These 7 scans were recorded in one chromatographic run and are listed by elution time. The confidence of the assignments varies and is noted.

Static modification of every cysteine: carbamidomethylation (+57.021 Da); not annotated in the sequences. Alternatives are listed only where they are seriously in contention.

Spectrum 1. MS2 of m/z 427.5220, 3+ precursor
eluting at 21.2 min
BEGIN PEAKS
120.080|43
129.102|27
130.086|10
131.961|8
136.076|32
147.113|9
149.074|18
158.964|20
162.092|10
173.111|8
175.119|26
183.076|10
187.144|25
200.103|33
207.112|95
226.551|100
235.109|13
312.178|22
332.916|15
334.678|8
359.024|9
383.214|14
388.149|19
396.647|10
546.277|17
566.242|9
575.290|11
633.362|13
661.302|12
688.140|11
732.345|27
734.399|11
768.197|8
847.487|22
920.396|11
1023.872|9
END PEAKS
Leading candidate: MQTGMADYAHR, probability 99%
Protein match: Squalene synthase (FOMPIDRAFT_1023447, S8ED48)
Location: 161-171
Fragment annotation: 175.119 [y(1)+]; 312.178 [y(2)+]; 383.214 [y(3)+]; 546.277 [y(4)+]; 661.302 [y(5)+]; 732.345 [y(6)+]; 920.396 [y(8)+]; 136.076 [immonium Y]

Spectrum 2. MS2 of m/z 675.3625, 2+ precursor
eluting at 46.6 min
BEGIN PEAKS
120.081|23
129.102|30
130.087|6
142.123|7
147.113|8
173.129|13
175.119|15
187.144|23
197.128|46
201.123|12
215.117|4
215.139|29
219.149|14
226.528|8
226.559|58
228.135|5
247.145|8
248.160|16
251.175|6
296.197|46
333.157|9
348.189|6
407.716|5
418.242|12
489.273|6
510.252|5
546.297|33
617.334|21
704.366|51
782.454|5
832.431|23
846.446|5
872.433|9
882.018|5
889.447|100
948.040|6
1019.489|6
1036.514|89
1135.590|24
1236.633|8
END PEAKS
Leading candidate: LTRFEQSEIAR, probability 55%
Fragment annotation: 175.119 [y(1)+]; 1135.590 [y(9)+]; 1236.633 [y(10)+]; 215.139 [b(2)+]; 197.128 [b(2)-H2O+]; 187.144 [a(2)+]; 120.081 [immonium F]

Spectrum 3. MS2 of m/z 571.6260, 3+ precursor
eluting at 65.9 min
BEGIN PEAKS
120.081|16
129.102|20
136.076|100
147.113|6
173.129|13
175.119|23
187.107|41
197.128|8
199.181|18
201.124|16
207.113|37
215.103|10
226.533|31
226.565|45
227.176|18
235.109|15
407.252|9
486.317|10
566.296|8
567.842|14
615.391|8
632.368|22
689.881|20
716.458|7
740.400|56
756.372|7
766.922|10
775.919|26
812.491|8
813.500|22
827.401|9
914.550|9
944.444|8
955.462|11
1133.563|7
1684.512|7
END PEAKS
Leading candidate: DVMSIIVQANASEHAK, probability 90%
Protein match: Cytochrome P450 (FOMPIDRAFT_1160380, S8EC42)
Location: 283-298
Fragment annotation: 147.113 [y(1)+]; 756.372 [y(7)+]; 827.401 [y(8)+]; 955.462 [y(9)+]; 215.103 [b(2)+]; 129.102 [y(1)-H2O+]; 201.124 [y(2)-NH3+]; 740.400 [b(7)-H2O+]; 187.107 [a(2)+]

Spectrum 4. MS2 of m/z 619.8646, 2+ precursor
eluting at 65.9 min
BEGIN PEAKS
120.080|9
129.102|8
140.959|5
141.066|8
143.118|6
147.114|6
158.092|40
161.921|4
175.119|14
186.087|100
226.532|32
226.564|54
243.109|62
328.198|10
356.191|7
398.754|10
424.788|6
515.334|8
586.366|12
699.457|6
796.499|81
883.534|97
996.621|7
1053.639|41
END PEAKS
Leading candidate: NAGISPLAINLR, probability 99%
Protein match: Vacuolar protein sorting-associated protein 1 (FOMPIDRAFT_1051435, S8E045)
Location: 134-145
Fragment annotation: 175.119 [y(1)+]; 515.334 [y(4)+]; 586.366 [y(5)+]; 699.457 [y(6)+]; 796.499 [y(7)+]; 398.754 [y(7)++]; 883.534 [y(8)+]; 996.621 [y(9)+]; 1053.639 [y(10)+]; 186.087 [b(2)+]; 243.109 [b(3)+]; 356.191 [b(4)+]; 158.092 [a(2)+]; 328.198 [a(4)+]

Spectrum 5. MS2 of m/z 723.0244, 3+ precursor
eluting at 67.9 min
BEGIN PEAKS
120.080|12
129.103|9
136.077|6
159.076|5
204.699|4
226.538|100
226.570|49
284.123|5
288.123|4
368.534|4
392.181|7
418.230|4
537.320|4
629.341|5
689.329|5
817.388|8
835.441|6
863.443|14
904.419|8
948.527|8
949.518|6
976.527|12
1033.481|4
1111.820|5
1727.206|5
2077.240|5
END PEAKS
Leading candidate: LFRPDSFITGESGAGNNWAK, probability 85%
Protein match: Tubulin beta chain (FOMPIDRAFT_1021375, S8G5U6)
Location: 88-107
Fragment annotation: 689.329 [y(6)+]; 817.388 [y(8)+]; 904.419 [y(9)+]; 1033.481 [y(10)+]; 629.341 [b(5)+]; 863.443 [b(7)+]; 976.527 [b(8)+]; 129.103 [y(1)-H2O+]; 835.441 [a(7)+]; 948.527 [a(8)+]; 120.080 [immonium F]

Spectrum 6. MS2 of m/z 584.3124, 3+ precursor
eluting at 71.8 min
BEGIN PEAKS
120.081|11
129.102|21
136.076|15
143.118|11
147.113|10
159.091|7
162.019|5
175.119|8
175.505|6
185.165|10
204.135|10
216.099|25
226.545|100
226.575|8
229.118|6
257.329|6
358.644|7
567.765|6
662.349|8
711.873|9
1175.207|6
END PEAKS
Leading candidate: SQLVEDYDKVLASVGK, probability 90%
Protein match: Signal recognition particle subunit SRP68 (FOMPIDRAFT_1051844, S8FI71)
Location: 245-260
Fragment annotation: 147.113 [y(1)+]; 204.135 [y(2)+]; 662.349 [y(12)++]; 711.873 [y(13)++]; 216.099 [b(2)+]; 129.102 [y(1)-H2O+]; 136.076 [immonium Y]

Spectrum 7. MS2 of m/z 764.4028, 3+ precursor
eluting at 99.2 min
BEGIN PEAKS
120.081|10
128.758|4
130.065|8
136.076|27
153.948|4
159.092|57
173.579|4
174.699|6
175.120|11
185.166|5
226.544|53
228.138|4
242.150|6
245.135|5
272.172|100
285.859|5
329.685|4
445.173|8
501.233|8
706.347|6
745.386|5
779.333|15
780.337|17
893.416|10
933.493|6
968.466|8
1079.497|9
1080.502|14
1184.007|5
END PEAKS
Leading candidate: no confident match

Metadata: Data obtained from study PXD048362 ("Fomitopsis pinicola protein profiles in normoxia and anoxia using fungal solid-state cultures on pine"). Source species: Fomitopsis pinicola. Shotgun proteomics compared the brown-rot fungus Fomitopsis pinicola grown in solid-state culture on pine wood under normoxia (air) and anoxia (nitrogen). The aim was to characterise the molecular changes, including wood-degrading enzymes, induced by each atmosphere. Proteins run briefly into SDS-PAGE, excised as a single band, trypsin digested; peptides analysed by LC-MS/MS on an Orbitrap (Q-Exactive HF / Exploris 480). Enzyme used for proteolysis: trypsin. Tandem mass spectra were obtained on Orbitrap Exploris 480.